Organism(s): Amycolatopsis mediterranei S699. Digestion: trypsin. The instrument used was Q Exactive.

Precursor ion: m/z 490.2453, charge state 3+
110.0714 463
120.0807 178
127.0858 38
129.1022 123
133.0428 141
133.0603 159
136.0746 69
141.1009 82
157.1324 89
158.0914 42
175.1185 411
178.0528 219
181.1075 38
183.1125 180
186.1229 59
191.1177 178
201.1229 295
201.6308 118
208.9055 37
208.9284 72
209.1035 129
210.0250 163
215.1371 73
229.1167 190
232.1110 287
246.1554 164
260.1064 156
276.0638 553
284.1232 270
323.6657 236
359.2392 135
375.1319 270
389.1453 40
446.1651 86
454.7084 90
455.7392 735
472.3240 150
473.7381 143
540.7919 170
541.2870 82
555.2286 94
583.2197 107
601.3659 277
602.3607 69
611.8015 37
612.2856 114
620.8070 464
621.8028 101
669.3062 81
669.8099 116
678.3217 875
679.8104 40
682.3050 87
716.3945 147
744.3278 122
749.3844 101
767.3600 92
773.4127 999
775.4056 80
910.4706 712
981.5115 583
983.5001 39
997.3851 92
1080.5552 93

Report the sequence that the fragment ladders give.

Given a precursor m/z of 490.2453 and a charge of 3+, the neutral mass equals 1467.714 Da.

y ladder as read from the C-terminus, with water plus a proton (19.018) as the base:
y1 175.1185: +156.1007 = R
y2 246.1554: +71.0369 = A
y3 359.2392: +113.0838 = L/I
y4 472.3240: +113.0848 = L/I
y5 601.3659: +129.0419 = E
y6 716.3945: +115.0286 = D
y7 773.4127: +57.0182 = G
y8 910.4706: +137.0579 = H
y9 981.5115: +71.0409 = A
From: last y ion; to: whole peptide (MH+); difference: 487.21 = an unassigned stretch

b series, reading in from the N-terminus, initial value a proton (1.007):
b2 229.1167: +228.1094 = a gap (could be D + L/I, or E + V, or M + P, in either order)
b3 389.1453: +160.0286 = C(+57.02)

Between the cleavages of b 389.1453 and y 981.5115, by the precursor mass: 99.07 = V

So far the sequence reads {228.1094}C[Carbamidomethyl]VAHGDELLAR, with masses in place of the unread parts. Each L may be isoleucine.

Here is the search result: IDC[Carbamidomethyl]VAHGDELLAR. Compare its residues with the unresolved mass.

Gap 228.1094 -> ID (228.111)
Total: 1467.714 Da calculated, 1467.714 Da from the precursor.

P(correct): 99%
Peak labels:
110.07  imm(H)
133.04  imm(C(cam))
158.09  y1-NH3
175.12  y1
181.11  int. AH-CO
201.12  a2
209.10  int. AH
229.12  b2
232.11  int. C[Carbamidomethyl]V-CO
246.16  y2
260.11  int. C[Carbamidomethyl]V
276.06  int. DC[Carbamidomethyl]
359.24  y3
375.13  int. DC[Carbamidomethyl]V
389.15  b3
455.74  y8²⁺
472.32  y4
540.79  y10²⁺
601.37  y5
611.80  y11-H2O²⁺
612.29  b11²⁺
620.81  y11²⁺
669.81  y12-NH3²⁺
678.32  y12²⁺
716.39  y6
773.41  y7
910.47  y8
981.51  y9